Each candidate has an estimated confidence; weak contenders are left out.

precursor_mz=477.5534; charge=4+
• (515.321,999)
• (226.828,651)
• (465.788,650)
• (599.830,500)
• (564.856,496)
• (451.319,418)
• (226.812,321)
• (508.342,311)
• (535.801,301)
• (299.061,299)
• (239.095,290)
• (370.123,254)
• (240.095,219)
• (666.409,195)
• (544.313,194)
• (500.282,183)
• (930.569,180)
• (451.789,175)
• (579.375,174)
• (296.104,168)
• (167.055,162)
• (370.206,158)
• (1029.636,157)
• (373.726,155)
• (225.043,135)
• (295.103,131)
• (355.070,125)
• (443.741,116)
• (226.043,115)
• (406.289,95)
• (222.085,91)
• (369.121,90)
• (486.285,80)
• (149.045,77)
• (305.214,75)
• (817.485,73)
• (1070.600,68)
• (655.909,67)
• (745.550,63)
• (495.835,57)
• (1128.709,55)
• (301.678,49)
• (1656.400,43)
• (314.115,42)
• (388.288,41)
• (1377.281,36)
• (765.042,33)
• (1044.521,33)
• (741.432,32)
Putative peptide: (tmtpro)-RAVDALVVLSQK(tmtpro) (secure)
Formula: C73[13C]14H153N19[15N]4O23 | Calculated mass: 1906.1861 Da | Source protein: D-amino acid dehydrogenase (dadA, Q6MQY0) | Protein positions: 107-118 | Neutral mass: 1906.184 Da
Interpreted peaks:
305.214  intact tag
373.726  b4^2
451.319  y1
465.788  b6^2
515.321  b7^2
564.856  b8^2
579.375  y2
655.909  b10-H2O^2
666.409  y3
817.485  b5
930.569  b6
1029.636  b7
1128.709  b8

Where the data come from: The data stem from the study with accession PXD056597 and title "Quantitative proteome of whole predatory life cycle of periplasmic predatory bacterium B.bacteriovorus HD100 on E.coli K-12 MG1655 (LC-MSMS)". The origin of the sample is Bdellovibrio bacteriovorus HD100. Recorded for this sample: strain: HD100 and K-12 MG1655; material: cell pellet; genotype: wild type; medium: Ca/HEPES buffer. enzyme=trypsin. The experiment used Orbitrap Fusion Lumos as its mass spectrometer.